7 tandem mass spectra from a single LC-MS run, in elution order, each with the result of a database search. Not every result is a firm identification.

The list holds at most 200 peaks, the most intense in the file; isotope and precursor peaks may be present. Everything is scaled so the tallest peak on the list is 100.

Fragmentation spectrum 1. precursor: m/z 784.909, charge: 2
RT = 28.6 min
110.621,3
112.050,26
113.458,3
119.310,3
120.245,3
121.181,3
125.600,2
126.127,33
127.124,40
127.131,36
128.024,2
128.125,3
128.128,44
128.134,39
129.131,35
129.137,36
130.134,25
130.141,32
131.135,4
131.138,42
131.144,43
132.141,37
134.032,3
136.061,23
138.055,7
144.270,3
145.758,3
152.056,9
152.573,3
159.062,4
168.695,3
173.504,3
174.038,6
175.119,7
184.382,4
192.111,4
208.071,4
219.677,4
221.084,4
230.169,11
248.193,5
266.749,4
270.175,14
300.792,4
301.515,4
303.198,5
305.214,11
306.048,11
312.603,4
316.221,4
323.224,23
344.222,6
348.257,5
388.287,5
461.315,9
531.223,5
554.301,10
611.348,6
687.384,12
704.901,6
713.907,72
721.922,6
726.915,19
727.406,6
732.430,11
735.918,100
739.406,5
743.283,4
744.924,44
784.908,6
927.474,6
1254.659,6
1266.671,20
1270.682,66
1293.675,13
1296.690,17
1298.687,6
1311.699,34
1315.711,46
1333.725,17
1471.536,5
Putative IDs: {"(tmtpro)-RT(ph)TSQC(cam)K(tmtpro)": 0.55, "(tmtpro)-RTTS(ph)QC(cam)K(tmtpro)": 0.25, "(tmtpro)-RTT(ph)SQC(cam)K(tmtpro)": 0.15}
The doubt is over which residue is modified.
Fragment assignments, assuming the first: reporter ion at 126.13; reporter ion at 127.12; reporter ion at 127.13; reporter ion at 128.13; reporter ion at 128.13; reporter ion at 128.13; reporter ion at 129.13; reporter ion at 129.14; reporter ion at 130.13; reporter ion at 130.14; reporter ion at 131.14; reporter ion at 131.14; reporter ion at 131.14; reporter ion at 132.14; tag ion at 305.21; b1 at 461.32; y2 at 611.35; b4-H3PO4 at 732.43; precursor-H3PO4 2+ at 735.92; y3 at 739.41; precursor 2+ at 784.91; y5 at 927.47

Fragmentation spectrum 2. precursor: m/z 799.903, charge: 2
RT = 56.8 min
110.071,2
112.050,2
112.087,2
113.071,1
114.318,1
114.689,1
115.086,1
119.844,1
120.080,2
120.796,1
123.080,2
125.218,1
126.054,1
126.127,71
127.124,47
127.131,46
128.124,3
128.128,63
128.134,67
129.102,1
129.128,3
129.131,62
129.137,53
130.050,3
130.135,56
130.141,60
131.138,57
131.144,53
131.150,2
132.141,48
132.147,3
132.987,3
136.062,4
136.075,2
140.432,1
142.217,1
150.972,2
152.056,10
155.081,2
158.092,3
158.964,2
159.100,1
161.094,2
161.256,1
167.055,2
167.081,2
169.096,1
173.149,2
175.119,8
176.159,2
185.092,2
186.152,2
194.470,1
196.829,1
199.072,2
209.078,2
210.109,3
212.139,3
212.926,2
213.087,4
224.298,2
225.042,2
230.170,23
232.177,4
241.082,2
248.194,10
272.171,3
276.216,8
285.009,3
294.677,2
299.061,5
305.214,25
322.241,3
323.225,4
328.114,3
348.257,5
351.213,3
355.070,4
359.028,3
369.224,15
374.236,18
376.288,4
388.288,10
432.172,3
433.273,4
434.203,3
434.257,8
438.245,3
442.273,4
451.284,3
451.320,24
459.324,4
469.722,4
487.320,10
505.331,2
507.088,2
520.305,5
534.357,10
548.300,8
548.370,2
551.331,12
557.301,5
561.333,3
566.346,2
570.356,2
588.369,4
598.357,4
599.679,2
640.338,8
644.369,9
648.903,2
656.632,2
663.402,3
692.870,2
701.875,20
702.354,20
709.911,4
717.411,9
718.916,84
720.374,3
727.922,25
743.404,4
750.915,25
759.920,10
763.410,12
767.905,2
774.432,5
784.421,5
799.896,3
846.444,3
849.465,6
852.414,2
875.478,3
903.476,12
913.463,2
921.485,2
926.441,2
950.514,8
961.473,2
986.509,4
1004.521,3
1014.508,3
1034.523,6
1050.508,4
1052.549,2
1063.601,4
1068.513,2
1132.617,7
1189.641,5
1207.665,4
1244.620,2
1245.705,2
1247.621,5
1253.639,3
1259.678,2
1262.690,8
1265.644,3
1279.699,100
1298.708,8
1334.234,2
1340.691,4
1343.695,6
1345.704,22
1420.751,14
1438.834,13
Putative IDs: {"(tmtpro)-S(ph)LTEGEM(ox)K(tmtpro)": 0.85, "other": 0.15}
Mods: a TMTpro tag on the N-terminus, phosphorylation on S1, oxidation on M7 and a TMTpro tag on K8 | Residues the ladder does not order: S1-L2, G5-E6
Fragment assignments: reporter ion at 126.13; reporter ion at 127.12; reporter ion at 127.13; reporter ion at 128.12; reporter ion at 128.13; reporter ion at 128.13; reporter ion at 129.13; reporter ion at 129.13; reporter ion at 129.14; reporter ion at 130.14; reporter ion at 130.14; reporter ion at 131.14; reporter ion at 131.14; reporter ion at 131.15; reporter ion at 132.14; reporter ion at 132.15; tag ion at 305.21; y1 at 451.32; b2-H3PO4 at 487.32; y2-CH4SO at 534.36; a2 at 557.30; b3-H3PO4 at 588.37; y2 at 598.36; y3-CH4SO at 663.40; b4-H3PO4 at 717.41; precursor-H3PO4 2+ at 750.92; precursor-CH4SO 2+ at 767.91; b5-H3PO4 at 774.43; y4 at 784.42; y5-CH4SO at 849.47; b6-H3PO4 at 903.48; y5 at 913.46; y6-CH4SO at 950.51; y6 at 1014.51; b7-H3PO4 at 1050.51; y7-CH4SO at 1063.60

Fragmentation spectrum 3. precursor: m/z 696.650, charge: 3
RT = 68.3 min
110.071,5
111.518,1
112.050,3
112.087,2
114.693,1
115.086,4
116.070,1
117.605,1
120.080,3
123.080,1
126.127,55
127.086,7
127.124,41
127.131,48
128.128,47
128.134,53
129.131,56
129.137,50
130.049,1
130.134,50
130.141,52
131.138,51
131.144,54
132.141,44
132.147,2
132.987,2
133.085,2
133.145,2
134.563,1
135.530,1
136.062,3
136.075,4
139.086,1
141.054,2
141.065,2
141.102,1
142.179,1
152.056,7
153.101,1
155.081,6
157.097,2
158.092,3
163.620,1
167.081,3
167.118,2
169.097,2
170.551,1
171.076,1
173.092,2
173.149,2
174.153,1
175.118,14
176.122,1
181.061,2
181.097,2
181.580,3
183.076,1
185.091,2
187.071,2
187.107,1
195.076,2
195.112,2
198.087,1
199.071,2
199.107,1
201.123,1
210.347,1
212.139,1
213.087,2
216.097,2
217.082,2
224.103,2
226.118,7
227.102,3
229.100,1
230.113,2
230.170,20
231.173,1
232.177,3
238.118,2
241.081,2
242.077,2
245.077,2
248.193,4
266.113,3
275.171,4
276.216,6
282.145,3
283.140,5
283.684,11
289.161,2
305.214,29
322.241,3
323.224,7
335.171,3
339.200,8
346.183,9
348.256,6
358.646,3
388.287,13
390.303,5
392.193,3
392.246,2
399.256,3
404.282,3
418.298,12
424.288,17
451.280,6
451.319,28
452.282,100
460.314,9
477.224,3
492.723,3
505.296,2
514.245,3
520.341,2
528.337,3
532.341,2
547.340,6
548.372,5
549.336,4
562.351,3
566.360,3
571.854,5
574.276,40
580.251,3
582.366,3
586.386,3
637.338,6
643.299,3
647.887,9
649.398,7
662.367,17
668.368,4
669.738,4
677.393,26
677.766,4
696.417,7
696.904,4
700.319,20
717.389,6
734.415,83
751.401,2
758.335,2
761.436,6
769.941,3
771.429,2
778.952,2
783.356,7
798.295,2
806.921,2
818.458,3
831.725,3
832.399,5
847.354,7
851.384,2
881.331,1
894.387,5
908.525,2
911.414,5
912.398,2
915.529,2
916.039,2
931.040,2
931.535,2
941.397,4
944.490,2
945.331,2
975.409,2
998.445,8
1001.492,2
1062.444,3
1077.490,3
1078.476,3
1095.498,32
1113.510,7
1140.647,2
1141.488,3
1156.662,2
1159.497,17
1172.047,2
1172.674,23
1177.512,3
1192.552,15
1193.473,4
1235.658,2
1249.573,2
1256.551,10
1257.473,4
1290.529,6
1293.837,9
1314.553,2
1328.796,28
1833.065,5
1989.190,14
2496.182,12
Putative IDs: {"(tmtpro)-FPQGPPSQM(ox)GS(ph)PMGNR": 0.99}
Mods: a TMTpro tag on the N-terminus, oxidation on M9 and phosphorylation on S11 | Residues the ladder does not order: P6-Q8, G10-S11
Fragment assignments: R-NH3 immonium at 112.09; F immonium at 120.08; reporter ion at 126.13; int(GP-CO) at 127.09; reporter ion at 127.12; reporter ion at 127.13; reporter ion at 128.13; reporter ion at 128.13; reporter ion at 129.13; reporter ion at 129.14; reporter ion at 130.13; reporter ion at 130.14; reporter ion at 131.14; reporter ion at 131.14; reporter ion at 132.14; reporter ion at 132.15; reporter ion at 133.15; int(GP) at 155.08; int(PS-CO) at 157.10; y1-NH3 at 158.09; int(PS-H2O) at 167.08; int(PP-CO) at 167.12; y1 at 175.12; y1 iso1 at 176.12; int(PS) at 185.09; int(PP) at 195.11; int(SQ-H2O) at 198.09; int(SQ) at 216.10; int(PQ) at 226.12; int(PM) at 229.10; int(PPS) at 282.15; int(PQG) at 283.14; y2 at 289.16; tag ion at 305.21; y3 at 346.18; a1 at 424.29; b1 at 452.28; y4 at 477.22; b2 at 549.34; y5 at 574.28; y11-H3PO4 2+ at 580.25; y6-H3PO4 at 643.30; a3 at 649.40; b3 at 677.39; y12 2+ at 677.77; y7-H3PO4 at 700.32; b4-NH3 at 717.39; b4 at 734.42; y7 at 798.30; y8-H3PO4 at 847.35; y8-CH4SO at 881.33; y8 at 945.33; y9-H3PO4 at 975.41; y10-H3PO4 at 1062.44; y11-H3PO4 at 1159.50; y11-CH4SO at 1193.47; y12-H3PO4 at 1256.55; y11 at 1257.47; y12-CH4SO at 1290.53

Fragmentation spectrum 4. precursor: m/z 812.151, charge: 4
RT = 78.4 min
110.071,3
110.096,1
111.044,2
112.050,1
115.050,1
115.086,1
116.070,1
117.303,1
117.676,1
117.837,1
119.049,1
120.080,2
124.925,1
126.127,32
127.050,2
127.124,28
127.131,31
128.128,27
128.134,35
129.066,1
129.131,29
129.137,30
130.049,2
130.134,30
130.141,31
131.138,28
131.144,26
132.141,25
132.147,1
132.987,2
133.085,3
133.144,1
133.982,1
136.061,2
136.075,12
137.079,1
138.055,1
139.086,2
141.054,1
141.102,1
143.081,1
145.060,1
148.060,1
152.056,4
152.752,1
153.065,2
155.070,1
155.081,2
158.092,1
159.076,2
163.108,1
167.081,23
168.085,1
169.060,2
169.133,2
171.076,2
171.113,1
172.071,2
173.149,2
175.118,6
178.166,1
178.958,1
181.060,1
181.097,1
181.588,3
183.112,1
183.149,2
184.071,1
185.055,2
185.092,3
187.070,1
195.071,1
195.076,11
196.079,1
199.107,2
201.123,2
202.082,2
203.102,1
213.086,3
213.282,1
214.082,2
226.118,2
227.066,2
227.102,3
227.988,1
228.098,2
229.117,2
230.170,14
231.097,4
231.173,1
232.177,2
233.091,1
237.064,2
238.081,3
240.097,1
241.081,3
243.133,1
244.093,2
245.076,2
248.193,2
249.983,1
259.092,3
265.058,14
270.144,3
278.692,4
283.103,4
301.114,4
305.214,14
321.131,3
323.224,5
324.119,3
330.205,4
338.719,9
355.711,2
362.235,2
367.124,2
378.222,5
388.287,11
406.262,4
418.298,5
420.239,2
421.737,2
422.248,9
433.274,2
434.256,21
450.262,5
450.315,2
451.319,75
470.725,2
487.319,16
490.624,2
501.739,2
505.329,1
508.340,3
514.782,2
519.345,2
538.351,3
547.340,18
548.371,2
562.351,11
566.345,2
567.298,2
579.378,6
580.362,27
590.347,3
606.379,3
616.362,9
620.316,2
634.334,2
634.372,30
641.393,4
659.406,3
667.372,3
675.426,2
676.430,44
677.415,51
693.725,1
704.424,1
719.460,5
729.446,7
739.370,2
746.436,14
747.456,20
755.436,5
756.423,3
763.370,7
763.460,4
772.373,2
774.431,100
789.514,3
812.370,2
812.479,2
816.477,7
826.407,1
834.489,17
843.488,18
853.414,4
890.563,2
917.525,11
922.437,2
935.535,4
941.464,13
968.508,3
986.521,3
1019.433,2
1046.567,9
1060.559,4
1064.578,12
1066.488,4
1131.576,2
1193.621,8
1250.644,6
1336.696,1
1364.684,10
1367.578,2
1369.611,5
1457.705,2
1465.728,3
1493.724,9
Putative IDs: {"(tmtpro)-LS(ph)PGNSGSYSSGGSSASASGSSVTIPQK(tmtpro)": 0.90}
Mods: a TMTpro tag on the N-terminus, phosphorylation on S2 and a TMTpro tag on K28 | Residues the ladder does not order: S2-G4, S6-V23
Fragment assignments: reporter ion at 126.13; reporter ion at 127.12; reporter ion at 127.13; reporter ion at 128.13; reporter ion at 128.13; reporter ion at 129.13; reporter ion at 129.14; reporter ion at 130.13; reporter ion at 130.14; reporter ion at 131.14; reporter ion at 131.14; reporter ion at 132.14; reporter ion at 132.15; reporter ion at 133.14; Y immonium at 136.08; Y immonium iso1 at 137.08; int(SGG-H2O) at 184.07; int(SGG) at 202.08; tag ion at 305.21; y3-NH3 2+ at 330.21; y3 2+ at 338.72; b1 at 418.30; y1 at 451.32; b2-H3PO4 at 487.32; y2-NH3 at 562.35; y2 at 579.38; b4-H3PO4 at 641.39; y3-NH3 at 659.41; y3 at 676.43; b4 at 739.37; b5-H3PO4 at 755.44; y4 at 789.51; b5 at 853.41; y5 at 890.56; b6-H2O at 922.44; b8-H3PO4 at 986.52; b8-H2O at 1066.49

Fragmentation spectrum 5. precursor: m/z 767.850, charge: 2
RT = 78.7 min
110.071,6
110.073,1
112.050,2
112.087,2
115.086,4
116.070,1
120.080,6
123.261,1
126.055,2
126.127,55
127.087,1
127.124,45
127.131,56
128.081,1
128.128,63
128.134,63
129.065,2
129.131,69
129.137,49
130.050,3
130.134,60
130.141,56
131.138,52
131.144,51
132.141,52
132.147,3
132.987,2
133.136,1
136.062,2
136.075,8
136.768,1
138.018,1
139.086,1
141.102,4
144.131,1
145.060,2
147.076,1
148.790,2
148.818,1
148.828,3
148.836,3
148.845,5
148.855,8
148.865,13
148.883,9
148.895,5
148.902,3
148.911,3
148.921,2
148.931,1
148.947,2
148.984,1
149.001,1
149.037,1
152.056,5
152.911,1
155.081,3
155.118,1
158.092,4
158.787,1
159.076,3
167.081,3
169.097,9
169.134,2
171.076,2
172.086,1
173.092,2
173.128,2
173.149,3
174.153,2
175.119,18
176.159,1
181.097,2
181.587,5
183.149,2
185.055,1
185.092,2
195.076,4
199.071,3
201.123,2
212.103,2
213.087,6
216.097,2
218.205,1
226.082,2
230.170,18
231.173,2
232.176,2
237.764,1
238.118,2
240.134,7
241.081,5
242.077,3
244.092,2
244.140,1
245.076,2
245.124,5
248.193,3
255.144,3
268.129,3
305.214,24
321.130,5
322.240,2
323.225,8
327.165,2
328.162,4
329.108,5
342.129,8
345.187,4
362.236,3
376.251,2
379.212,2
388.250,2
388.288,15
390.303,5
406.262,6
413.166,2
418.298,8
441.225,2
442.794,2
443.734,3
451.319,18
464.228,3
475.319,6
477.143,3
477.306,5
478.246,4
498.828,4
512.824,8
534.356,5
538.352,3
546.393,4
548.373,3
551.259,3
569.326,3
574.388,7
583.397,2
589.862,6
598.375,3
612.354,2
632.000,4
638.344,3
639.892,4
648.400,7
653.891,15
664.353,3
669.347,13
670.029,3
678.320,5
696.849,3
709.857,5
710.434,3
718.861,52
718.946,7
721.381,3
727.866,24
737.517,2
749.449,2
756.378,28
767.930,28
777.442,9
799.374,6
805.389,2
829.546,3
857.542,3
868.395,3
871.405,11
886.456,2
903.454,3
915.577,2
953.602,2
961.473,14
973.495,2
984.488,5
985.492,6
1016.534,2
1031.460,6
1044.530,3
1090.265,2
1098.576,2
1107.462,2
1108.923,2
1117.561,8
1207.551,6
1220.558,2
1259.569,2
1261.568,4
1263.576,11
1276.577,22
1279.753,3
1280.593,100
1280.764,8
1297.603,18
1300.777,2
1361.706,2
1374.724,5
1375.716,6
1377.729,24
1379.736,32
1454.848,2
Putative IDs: {"(tmtpro)-TYS(ph)FTSAMSR": 0.98}
Mods: a TMTpro tag on the N-terminus and phosphorylation on S3 | Residues the ladder does not order: F4-T5, A7-S9
Fragment assignments: R-NH3 immonium at 112.09; F immonium at 120.08; reporter ion at 126.13; reporter ion at 127.12; reporter ion at 127.13; reporter ion at 128.13; reporter ion at 128.13; reporter ion at 129.13; reporter ion at 129.14; reporter ion at 130.13; reporter ion at 130.14; reporter ion at 131.14; reporter ion at 131.14; reporter ion at 132.14; reporter ion at 132.15; Y immonium at 136.08; y1-NH3 at 158.09; y1 at 175.12; y2-H2O at 244.14; y2-NH3 at 245.12; tag ion at 305.21; b1 at 406.26; y4 at 464.23; y5 at 551.26; b2 at 569.33; b3-H3PO4 at 638.34; precursor-H3PO4 2+ at 718.86; y7 at 799.37; y8-H3PO4 at 868.40; b5-H3PO4 at 886.46; b6-H3PO4 at 973.50; y9-H3PO4 at 1031.46; b7-H3PO4 at 1044.53

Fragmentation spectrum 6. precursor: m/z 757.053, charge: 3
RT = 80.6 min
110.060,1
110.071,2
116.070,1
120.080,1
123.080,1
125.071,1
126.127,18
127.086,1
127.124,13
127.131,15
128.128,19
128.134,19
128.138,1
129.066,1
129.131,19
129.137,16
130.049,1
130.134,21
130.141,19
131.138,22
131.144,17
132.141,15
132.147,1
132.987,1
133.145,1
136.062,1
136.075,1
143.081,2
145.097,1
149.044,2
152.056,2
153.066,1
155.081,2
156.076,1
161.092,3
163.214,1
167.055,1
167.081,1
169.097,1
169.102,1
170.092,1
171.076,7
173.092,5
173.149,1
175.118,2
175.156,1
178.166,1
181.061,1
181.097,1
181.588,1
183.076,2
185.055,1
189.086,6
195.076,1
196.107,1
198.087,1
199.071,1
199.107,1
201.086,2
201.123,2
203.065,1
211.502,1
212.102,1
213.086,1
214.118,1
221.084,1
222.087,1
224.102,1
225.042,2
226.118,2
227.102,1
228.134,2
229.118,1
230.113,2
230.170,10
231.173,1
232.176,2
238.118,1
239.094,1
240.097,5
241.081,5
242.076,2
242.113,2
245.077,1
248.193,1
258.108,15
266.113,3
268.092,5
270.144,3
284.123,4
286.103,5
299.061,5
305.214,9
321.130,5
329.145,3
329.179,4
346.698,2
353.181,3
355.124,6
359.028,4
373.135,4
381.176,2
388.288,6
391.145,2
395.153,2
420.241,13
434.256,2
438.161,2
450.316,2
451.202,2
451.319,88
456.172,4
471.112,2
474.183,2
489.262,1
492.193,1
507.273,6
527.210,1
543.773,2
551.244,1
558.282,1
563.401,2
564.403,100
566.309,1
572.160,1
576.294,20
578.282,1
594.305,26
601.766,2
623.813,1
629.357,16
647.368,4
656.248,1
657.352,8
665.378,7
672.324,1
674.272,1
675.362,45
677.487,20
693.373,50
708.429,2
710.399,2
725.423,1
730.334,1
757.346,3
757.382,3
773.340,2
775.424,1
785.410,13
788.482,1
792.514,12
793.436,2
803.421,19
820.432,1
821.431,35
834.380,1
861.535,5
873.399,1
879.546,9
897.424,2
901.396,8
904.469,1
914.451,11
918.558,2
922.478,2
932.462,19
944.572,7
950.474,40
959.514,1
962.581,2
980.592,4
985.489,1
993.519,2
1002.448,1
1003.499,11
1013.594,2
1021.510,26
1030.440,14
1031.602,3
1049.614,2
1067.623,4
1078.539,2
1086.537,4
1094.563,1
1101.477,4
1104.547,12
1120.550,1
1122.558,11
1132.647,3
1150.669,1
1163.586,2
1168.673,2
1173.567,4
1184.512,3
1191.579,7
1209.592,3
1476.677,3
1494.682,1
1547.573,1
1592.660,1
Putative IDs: {"(tmtpro)-DSS(ph)VQEATSTSDILK(tmtpro)": 0.95}
Mods: a TMTpro tag on the N-terminus, phosphorylation on S3 and a TMTpro tag on K15 | Residues the ladder does not order: none
Fragment assignments: reporter ion at 126.13; reporter ion at 127.12; reporter ion at 127.13; reporter ion at 128.13; reporter ion at 128.13; reporter ion at 128.14; reporter ion at 129.13; reporter ion at 129.14; reporter ion at 130.13; reporter ion at 130.14; reporter ion at 131.14; reporter ion at 131.14; reporter ion at 132.14; reporter ion at 132.15; reporter ion at 133.15; int(AT-CO) at 145.10; int(AT-H2O) at 155.08; int(TS-CO) at 161.09; int(TS-H2O) at 171.08; int(AT) at 173.09; int(EA-H2O) at 183.08; int(SD-H2O) at 185.06; int(TS) at 189.09; int(EA) at 201.09; int(DI-CO) at 201.12; int(SD) at 203.07; int(VQ) at 228.13; int(DI) at 229.12; int(QE-CO) at 230.11; int(QE-H2O) at 240.10; int(QE) at 258.11; tag ion at 305.21; int(QEA) at 329.15; int(STSD) at 391.15; b1 at 420.24; y1 at 451.32; b2-H2O at 489.26; b2 at 507.27; y2 at 564.40; b3-H3PO4 at 576.29; b3 at 674.27; b4-H3PO4 at 675.36; y3 at 677.49; b4 at 773.34; y4 at 792.51; b5-H3PO4 at 803.42; y5-H2O at 861.54; a5 at 873.40; y5 at 879.55; b5 at 901.40; b6-H3PO4 at 932.46; y6-H2O at 962.58; y6 at 980.59; a6 at 1002.45; b7-H3PO4 at 1003.50; b6 at 1030.44; y7-H2O at 1049.61; y7 at 1067.62; b7 at 1101.48; b8-H3PO4 at 1104.55; y8-H2O at 1150.67; y8 at 1168.67; b8-H2O at 1184.51; b9-H3PO4 at 1191.58; b12-H3PO4 at 1494.68; b12 at 1592.66

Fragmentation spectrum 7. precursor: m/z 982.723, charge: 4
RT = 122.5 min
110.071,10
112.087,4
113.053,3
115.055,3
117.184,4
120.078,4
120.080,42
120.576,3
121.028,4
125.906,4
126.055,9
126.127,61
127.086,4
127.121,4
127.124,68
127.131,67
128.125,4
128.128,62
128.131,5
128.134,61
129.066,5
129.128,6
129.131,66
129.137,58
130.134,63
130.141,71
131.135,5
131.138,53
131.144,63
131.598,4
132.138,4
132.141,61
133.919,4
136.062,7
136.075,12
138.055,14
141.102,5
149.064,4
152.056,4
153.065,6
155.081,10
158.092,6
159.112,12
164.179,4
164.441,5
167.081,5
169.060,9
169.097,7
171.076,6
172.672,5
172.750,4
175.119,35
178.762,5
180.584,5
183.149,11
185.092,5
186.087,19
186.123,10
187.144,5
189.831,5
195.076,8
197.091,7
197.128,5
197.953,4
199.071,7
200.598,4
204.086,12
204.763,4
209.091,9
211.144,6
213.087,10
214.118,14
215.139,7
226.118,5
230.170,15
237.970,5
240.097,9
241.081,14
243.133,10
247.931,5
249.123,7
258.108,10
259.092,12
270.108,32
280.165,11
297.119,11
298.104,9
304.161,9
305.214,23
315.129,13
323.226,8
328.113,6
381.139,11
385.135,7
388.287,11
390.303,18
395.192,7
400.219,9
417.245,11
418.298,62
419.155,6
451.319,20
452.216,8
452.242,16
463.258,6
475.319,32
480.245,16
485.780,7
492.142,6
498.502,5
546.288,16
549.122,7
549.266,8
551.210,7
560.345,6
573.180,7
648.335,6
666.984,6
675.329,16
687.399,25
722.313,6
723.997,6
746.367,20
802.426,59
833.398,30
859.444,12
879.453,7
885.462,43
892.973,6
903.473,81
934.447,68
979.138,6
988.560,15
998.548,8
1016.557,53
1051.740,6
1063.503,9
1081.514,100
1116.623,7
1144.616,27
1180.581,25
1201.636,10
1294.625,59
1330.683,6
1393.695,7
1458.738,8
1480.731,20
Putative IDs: {"(tmtpro)-LGPDDTLQGQELS(ph)TEPDGPLSVNVFTSAEELER": 0.65, "(tmtpro)-LGPDDTLQGQELST(ph)EPDGPLSVNVFTSAEELER": 0.30}
The doubt is over which residue is modified.
Fragment assignments, assuming the first: R-NH3 immonium at 112.09; F immonium at 120.08; reporter ion at 126.13; int(GP-CO) at 127.09; reporter ion at 127.12; reporter ion at 127.12; reporter ion at 127.13; reporter ion at 128.13; reporter ion at 128.13; reporter ion at 128.13; reporter ion at 128.13; reporter ion at 129.13; reporter ion at 129.13; reporter ion at 129.14; reporter ion at 130.13; reporter ion at 130.14; reporter ion at 131.14; reporter ion at 131.14; reporter ion at 131.14; reporter ion at 132.14; reporter ion at 132.14; int(GP) at 155.08; y1-NH3 at 158.09; y1 at 175.12; int(PL-CO) at 183.15; int(PD-CO) at 185.09; int(QG) at 186.09; int(VN-CO) at 186.12; int(TL-CO) at 187.14; int(TL-H2O) at 197.13; int(PL) at 211.14; int(PD) at 213.09; int(VN) at 214.12; int(TL) at 215.14; int(QE-H2O) at 240.10; int(EE-H2O) at 241.08; int(EL) at 243.13; int(FT) at 249.12; int(QE) at 258.11; int(EE) at 259.09; int(GPD) at 270.11; int(GQE-H2O) at 297.12; y2 at 304.16; tag ion at 305.21; int(GQE) at 315.13; int(PDD) at 328.11; int(GPDD) at 385.14; a1 at 390.30; y3-NH3 at 400.22; y3 at 417.25; b1 at 418.30; b2 at 475.32; int(PDGPL) at 480.25; y4 at 546.29; y5 at 675.33; b4 at 687.40; y6 at 746.37; b5 at 802.43; y7 at 833.40; b6-H2O at 885.46; b6 at 903.47; y8 at 934.45; a7 at 988.56; b7-H2O at 998.55; b7 at 1016.56; y9-H2O at 1063.50; y9 at 1081.51; a8 at 1116.62; b8 at 1144.62; y10 at 1180.58; b9 at 1201.64; y11 at 1294.63; y12 at 1393.70; b11 at 1458.74; y13 at 1480.73

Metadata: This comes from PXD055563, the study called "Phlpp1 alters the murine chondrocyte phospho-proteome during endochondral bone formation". The biological material was derived from Mus musculus. The sample: material: chondrocytes; extract: phosphopeptide enriched (Fe-NTA); fraction: 12. The proteins were cleaved with trypsin. MS instrument: Orbitrap Fusion Lumos.